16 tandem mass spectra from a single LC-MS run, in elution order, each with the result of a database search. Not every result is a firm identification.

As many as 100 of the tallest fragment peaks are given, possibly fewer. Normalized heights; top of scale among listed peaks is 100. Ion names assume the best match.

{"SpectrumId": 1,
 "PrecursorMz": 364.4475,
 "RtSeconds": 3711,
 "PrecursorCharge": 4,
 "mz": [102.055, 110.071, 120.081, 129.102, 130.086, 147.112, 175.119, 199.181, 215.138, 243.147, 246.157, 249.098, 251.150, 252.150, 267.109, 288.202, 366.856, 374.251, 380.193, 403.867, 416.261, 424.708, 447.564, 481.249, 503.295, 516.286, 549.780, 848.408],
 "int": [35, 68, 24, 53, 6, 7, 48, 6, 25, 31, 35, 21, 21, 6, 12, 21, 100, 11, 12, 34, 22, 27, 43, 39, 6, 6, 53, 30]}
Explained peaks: 175.119 [y1 +R], 246.157 [y2 +A], 374.251 [y3 +K], 503.295 [y4 +E], 252.150 [y4++], 848.408 [y7 +SEE], 424.708 [y7++], 481.249 [y8++ +L], 549.780 [y9++ +H], 366.856 [y9+++], 447.564 [y11+++ +LE], 243.147 [y4-H2O++], 199.181 [a2], 249.098 [internal-EH-H2O], 251.150 [internal-HL], 267.109 [internal-EH], 380.193 [internal-LEH], 102.055 [E immonium], 110.071 [H immonium]
Proposed peptides: {"ILEHLSEEEKAR as its M+1 isotope": "65%", "ILEHLTDEEKAR as its M+1 isotope": "30%"}
Different peptides fit this precursor.

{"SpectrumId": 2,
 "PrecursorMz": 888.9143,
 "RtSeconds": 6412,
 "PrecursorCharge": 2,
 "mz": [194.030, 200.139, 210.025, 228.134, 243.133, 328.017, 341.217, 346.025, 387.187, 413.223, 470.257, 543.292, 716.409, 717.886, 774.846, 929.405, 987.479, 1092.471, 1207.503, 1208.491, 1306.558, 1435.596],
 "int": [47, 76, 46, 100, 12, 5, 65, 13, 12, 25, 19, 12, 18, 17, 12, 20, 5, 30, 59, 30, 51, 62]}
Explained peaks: 413.223 [y3 +HTR], 929.405 [y8], 1092.471 [y9 +Y], 1207.503 [y10 +D], 1306.558 [y11 +V], 1435.596 [y12 +E], 774.846 [y13++ +I], 228.134 [b2 +NL], 341.217 [b3 +I], 470.257 [b4 +E], 200.139 [a2], 243.133 [internal-IE]
Proposed peptides: {"NLIEVDYSENADHTR as its M+1 isotope": "99%"}
Theoretical neutral mass: 1774.8122 Da
Source protein: Alpha-2-macroglobulin (yfhM, Q88QC4)
Protein positions: 1270-1284

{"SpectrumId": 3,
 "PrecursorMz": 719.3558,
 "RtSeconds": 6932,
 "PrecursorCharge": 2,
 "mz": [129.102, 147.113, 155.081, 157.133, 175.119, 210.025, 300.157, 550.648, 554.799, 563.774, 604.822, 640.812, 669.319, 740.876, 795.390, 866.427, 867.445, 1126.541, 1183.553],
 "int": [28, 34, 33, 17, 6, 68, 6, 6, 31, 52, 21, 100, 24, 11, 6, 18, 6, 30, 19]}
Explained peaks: 147.113 [y1 +K], 795.390 [y7], 866.427 [y8 +A], 1126.541 [y10 +PY], 563.774 [y10++], 1183.553 [y11 +G], 640.812 [y12++ +P], 669.319 [y13++ +G], 129.102 [a2], 155.081 [internal-GP]
Proposed peptides: {"VGPGPYADEAYGIK as its M+1 isotope": "99%"}
Theoretical neutral mass: 1435.6983 Da
Source protein: Beta-lactamase (ampC, Q88IX3)
Protein positions: 232-245

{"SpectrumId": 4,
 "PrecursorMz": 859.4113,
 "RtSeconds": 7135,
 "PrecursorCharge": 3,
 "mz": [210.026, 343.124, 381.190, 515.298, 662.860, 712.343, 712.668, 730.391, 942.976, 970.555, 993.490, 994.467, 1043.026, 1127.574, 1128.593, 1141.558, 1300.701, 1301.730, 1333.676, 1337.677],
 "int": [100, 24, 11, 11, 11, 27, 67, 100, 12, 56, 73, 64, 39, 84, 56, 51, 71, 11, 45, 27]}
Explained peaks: 730.391 [y7], 1127.574 [y12], 942.976 [y18++], 993.490 [y19++ +T], 1043.026 [y20++ +V], 343.124 [b4-H2O]
Proposed peptides: {"GDSTEVTYQVHTEPGGSVPAMVANK as its M+2 isotope": "60%"}

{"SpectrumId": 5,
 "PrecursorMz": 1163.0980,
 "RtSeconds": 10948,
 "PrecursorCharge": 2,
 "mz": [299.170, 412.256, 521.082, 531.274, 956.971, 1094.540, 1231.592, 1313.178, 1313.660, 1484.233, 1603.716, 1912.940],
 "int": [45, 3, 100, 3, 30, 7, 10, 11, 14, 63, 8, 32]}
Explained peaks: 1094.540 [y10], 1231.592 [y11 +H], 1603.716 [y15], 1912.940 [y18 +PVL], 956.971 [y18++], 299.170 [b3 +VAQ], 412.256 [b4 +L]
Proposed peptides: {"VAQLPVLADADHGYGNALNVMR as its M+1 isotope": "40%", "VAQLPVIADADHGYGNALNVMR as its M+1 isotope": "15%"}
Leucine and isoleucine cannot be told apart here.

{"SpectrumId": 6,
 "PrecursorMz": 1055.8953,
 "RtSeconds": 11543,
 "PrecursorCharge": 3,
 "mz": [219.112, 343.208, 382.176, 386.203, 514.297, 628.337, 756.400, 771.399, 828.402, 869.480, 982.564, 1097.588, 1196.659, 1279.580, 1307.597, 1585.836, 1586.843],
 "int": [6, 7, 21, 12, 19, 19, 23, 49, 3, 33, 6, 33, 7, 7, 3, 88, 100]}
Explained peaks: no assignments
Proposed peptides: no reliable match

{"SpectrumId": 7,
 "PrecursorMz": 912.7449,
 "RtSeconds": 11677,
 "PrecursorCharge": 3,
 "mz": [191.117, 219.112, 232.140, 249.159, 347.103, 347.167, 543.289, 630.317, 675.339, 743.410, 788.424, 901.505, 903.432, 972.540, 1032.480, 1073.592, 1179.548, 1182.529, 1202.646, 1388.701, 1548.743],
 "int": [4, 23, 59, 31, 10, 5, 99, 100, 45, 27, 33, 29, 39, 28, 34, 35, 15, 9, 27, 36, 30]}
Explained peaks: 232.140 [y2 +GR], 347.167 [y3 +D], 543.289 [y5 +PV], 630.317 [y6 +S], 743.410 [y7 +L], 903.432 [y8 +C[+57.0215]], 1032.480 [y9 +E], 1179.548 [y10 +F], 219.112 [b2 +AF], 1182.529 [b11], 191.117 [a2]
Proposed peptides: {"AFIN[+0.9840]GEYTDAVSGETFEC[+57.0215]LSPVDGR as its M+1 isotope": "90%"}
Theoretical neutral mass: 2734.2068 Da
Source protein: 4-guanidinobutyraldehyde dehydrogenase (kauB, Q88CA3)
Protein positions: 22-46

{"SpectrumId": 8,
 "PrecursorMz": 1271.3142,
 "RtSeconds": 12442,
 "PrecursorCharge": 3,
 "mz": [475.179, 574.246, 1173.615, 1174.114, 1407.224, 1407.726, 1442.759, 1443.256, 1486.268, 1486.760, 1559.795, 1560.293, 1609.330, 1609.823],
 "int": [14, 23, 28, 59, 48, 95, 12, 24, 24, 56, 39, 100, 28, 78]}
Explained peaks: 1407.224 [y25++], 1442.759 [y26++ +A], 1486.268 [y27++ +S], 1559.795 [y28++ +F], 1609.330 [y29++ +V], 475.179 [b4-H2O], 574.246 [b5-H2O], 1407.726 [y25++ M+1], 1443.256 [y26++ M+1], 1486.760 [y27++ M+1], 1560.293 [y28++ M+1], 1609.823 [y29++ M+1]
Proposed peptides: {"EFDTVVFSAPVNTVQGPVKTQFGYHLLEVTSRQD as its M+3 isotope": "55%"}

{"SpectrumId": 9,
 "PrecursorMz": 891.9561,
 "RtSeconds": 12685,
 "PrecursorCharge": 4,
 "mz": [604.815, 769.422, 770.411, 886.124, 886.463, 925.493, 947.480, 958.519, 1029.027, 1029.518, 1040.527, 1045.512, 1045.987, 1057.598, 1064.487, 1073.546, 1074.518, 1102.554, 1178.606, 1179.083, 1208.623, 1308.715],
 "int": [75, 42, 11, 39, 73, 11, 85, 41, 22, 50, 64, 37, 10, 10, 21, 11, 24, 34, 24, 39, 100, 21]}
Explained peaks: 769.422 [y7], 925.493 [y9 +GV], 1040.527 [y10 +D], 1208.623 [y12 +PA], 604.815 [y12++], 770.411 [b7], 1179.083 [b20++]
Proposed peptides: {"KQVIGDEISDDYIKSFLEFEPADGVTSPSLHK": "35%", "KQVIGDEISDDYIKSFLQFEPADGVTSPSLHK as its M+1 isotope": "20%"}
Different peptides fit this precursor.

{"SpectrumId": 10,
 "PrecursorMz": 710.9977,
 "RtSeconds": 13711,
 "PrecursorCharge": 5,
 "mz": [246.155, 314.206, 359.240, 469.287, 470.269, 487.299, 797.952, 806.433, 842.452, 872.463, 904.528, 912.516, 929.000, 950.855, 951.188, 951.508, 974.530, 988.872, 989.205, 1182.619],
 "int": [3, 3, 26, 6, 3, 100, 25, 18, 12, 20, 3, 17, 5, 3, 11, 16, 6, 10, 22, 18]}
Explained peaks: 246.155 [y2 +AR], 359.240 [y3 +L], 487.299 [y4 +Q], 1182.619 [y11], 872.463 [y16++], 929.000 [y17++ +L], 842.452 [y23+++], 912.516 [b8], 950.855 [b26+++], 988.872 [b27+++ +N], 469.287 [y4-H2O], 470.269 [y4-NH3], 314.206 [internal-ISL], 951.188 [b26+++ M+1], 989.205 [b27+++ M+1]
Proposed peptides: {"LKTLLNNDISLLAFHLPLDVHPDVGNNVQLAR as its M+1 isotope": "90%"}
Theoretical neutral mass: 3548.9467 Da
Source protein: GTP cyclohydrolase 1 type 2 homolog (ybgI, Q88NB0)
Protein positions: 85-116

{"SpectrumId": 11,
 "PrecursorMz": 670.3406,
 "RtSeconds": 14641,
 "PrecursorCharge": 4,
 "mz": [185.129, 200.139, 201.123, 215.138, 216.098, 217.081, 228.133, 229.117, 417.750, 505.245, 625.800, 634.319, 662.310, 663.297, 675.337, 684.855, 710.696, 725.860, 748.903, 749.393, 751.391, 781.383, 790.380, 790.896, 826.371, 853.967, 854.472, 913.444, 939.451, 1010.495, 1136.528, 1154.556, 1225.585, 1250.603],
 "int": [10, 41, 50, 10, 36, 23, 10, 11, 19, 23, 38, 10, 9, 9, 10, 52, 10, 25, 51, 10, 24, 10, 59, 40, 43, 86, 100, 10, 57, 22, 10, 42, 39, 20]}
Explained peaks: 1250.603 [y11], 625.800 [y11++], 675.337 [y12++ +V], 725.860 [y13++ +T], 790.380 [y14++ +E], 228.133 [b2 +NL], 781.383 [y14-H2O++], 200.139 [a2]
Proposed peptides: {"NLDLSIVDQVETVTDEESKAMAIR as its M+2 isotope": "50%", "NLDLSIVDQVETVTDEEAKAM[+15.9949]AIR as its M+2 isotope": "5%"}
Different peptides fit this precursor.

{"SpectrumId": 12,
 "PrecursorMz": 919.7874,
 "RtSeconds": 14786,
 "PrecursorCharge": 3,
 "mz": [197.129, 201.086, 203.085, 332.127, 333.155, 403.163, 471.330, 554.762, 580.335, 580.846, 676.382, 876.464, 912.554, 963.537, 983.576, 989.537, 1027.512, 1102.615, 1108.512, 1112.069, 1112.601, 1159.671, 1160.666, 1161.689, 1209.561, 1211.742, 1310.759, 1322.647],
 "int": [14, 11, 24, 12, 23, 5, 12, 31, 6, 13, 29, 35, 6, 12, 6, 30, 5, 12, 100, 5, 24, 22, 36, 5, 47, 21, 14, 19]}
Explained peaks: 1108.512 [y10], 554.762 [y10++], 1209.561 [y11 +T], 1322.647 [y12 +I], 1112.069 [y21++], 333.155 [b3 +GQF]
Proposed peptides: {"GQFAEGLFQGLGDLITPGSHYSGTFR as its M+2 isotope": "60%"}

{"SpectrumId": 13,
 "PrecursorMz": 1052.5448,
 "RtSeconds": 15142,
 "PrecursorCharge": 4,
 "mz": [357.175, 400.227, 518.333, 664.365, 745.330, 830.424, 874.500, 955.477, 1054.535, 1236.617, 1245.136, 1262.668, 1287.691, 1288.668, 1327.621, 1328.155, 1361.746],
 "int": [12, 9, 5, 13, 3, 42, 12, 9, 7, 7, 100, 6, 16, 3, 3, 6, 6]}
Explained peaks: 400.227 [y3 +PQR], 1054.535 [y19++], 1245.136 [y24++], 830.424 [y24+++], 357.175 [b3 +IDQ], 664.365 [b6 +PPL], 874.500 [b8 +PL], 1236.617 [y24-NH3++], 518.333 [internal-PPLPL]
Proposed peptides: {"IDQPPLPLPFLEEEVPGGGLTLTSEANGQHVELWAAPQR as its M+1 isotope": "60%"}

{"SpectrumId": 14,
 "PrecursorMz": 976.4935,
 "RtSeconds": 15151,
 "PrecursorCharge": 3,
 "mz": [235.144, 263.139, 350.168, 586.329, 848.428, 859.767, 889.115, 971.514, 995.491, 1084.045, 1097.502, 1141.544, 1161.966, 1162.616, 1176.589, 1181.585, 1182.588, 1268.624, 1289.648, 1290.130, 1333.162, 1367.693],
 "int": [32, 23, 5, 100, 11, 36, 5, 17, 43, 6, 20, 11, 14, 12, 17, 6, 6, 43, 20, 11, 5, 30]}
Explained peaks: 586.329 [y5], 848.428 [y7 +FD], 995.491 [y8 +F], 1181.585 [y10 +SV], 1268.624 [y11 +S], 1367.693 [y12 +V], 1176.589 [y22++], 859.767 [y24+++ +PQ], 263.139 [b2 +VY], 350.168 [b3 +S], 235.144 [a2], 1182.588 [y10 M+1]
Proposed peptides: {"VYSPQADGSVIEAEIVSSVFFDPKGER as its M+1 isotope": "85%"}
Theoretical neutral mass: 2925.4396 Da
Source protein: Sarcosine oxidase subunit alpha (soxA, Q88R09)
Protein positions: 975-1001

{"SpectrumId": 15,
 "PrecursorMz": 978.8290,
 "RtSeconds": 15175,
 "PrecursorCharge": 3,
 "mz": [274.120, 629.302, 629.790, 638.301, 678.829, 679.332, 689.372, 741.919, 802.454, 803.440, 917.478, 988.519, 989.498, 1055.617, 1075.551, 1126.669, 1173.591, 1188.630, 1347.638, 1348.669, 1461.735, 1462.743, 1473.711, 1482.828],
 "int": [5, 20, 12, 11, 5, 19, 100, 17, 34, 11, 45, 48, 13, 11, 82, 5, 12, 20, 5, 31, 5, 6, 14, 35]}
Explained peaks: 689.372 [y6], 802.454 [y7 +L], 917.478 [y8 +D], 988.519 [y9 +A], 1075.551 [y10 +S], 1188.630 [y11 +I], 1348.669 [y12 +C[+57.0215]], 1461.735 [y13 +L], 1173.591 [y22++], 638.301 [b12++], 629.302 [b12-H2O++], 629.790 [b12-NH3++], 678.829 [b13-H2O++], 274.120 [internal-LC[+57.0215]], 1462.743 [y13 M+1]
Proposed peptides: {"KFNAQAN[+0.9840]DVANTVVLC[+57.0215]ISADLPFAQAR": "35%", "KFNAQANDVAN[+0.9840]TVVLC[+57.0215]ISADLPFAQAR": "30%", "KFN[+0.9840]AQANDVANTVVLC[+57.0215]ISADLPFAQAR": "15%", "KFNAQ[+0.9840]ANDVANTVVLC[+57.0215]ISADLPFAQAR": "5%"}
Too few site-determining ions to place the modification firmly.
Source protein: Thiol peroxidase (tpx, Q88GY0)
Protein positions: 66-92

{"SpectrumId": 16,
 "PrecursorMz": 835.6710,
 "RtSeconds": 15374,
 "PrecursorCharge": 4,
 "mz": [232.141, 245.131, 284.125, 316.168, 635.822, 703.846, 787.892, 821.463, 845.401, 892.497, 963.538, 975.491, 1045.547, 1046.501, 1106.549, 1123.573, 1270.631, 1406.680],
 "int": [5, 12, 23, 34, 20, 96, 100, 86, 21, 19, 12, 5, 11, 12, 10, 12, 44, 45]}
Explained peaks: 821.463 [y7], 892.497 [y8 +A], 963.538 [y9 +A], 1123.573 [y10 +C[+57.0215]], 1406.680 [y13 +PDA], 703.846 [y13++], 787.892 [y15++ +PA], 845.401 [y16++ +D], 975.491 [y18++ +FL], 245.131 [b2 +ML], 316.168 [b3 +A], 1106.549 [y10-NH3], 284.125 [internal-DPA]
Proposed peptides: {"MLALAGTPLGMNFAFLDPAPDAC[+57.0215]AAPLGEHLR as its M+2 isotope": "85%"}
Theoretical neutral mass: 3336.6457 Da
Source protein: N5-carboxyaminoimidazole ribonucleotide synthase (purK, Q88C48)
Protein positions: 14-45

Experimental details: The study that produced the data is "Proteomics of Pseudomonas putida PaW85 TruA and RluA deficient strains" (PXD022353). Sample from Pseudomonas putida KT2440. Experimental condition: strain: PaW85 (KT2440 isogenic); material: whole cells; genotype: truA deletion; medium: M9 glucose + casamino acids; time: mid-log phase. Digestion: trypsin. Instrument = LTQ Orbitrap XL.